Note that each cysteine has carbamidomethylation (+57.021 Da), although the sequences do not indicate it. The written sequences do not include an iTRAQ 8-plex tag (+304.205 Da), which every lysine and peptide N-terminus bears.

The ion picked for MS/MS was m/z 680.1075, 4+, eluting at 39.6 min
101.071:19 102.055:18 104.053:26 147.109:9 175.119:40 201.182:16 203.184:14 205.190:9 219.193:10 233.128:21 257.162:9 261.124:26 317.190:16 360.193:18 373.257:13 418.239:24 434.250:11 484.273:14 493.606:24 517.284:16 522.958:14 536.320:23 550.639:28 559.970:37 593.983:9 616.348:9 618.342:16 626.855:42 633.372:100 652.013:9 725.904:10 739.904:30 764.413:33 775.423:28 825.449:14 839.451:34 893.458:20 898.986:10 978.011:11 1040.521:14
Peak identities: 175.119 y1 +R; 373.257 y3 +VV; 536.320 y4 +Y; 633.372 y5 +P; 317.190 y5(2+); 764.413 y6 +M; 893.458 y7 +E; 1040.521 y8 +F; 434.250 b1 +E; 626.855 b5(2+); 418.239 b5(3+); 739.904 b7(2+) +PE; 493.606 b7(3+); 775.423 b8(2+) +A; 517.284 b8(3+); 839.451 b9(2+) +Q; 559.970 b9(3+); 652.013 b11(3+) +FE; 257.162 y2-17; 616.348 y5-17; 618.342 b5-17(2+); 233.128 int. PY-28; 261.124 int. PY; 360.193 int. PYV; 101.071 imm. Q; 102.055 imm. E; 104.053 imm. M
Proposed sequence: EKDRDPEAQFEMPYVVR
Assignment confidence: 99%
Next best: none
Chemical formula: C106[13C]14H189N31[15N]2O36S
Matched intensity: 80%
Backbone bonds with an ion: 11 of 16
Observed mass: 2716.401 Da

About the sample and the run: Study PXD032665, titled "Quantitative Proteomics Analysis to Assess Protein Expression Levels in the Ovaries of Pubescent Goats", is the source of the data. The specimen is from Capra hircus. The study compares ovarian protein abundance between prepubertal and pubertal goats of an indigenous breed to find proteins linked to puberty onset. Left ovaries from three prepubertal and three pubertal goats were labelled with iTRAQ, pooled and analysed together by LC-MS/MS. Digestion was done with trypsin. MS instrument: Q Exactive HF.